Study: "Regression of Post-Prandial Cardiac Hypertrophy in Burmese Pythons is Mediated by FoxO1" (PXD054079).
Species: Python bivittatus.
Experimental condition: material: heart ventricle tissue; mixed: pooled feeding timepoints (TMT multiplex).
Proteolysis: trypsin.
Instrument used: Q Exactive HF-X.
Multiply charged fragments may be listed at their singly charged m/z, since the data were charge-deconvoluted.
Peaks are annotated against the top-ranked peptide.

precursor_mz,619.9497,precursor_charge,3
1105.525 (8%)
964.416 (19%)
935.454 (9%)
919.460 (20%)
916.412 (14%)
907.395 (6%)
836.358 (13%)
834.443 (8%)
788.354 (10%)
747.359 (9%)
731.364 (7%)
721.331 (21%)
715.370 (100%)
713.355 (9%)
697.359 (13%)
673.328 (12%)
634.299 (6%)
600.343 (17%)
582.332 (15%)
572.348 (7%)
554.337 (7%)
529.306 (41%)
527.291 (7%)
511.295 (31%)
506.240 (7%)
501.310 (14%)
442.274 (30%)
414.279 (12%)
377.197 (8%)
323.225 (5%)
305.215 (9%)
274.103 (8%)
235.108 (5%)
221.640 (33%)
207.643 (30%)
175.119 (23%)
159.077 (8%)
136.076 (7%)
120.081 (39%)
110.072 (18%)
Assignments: none
Leading candidate: unidentified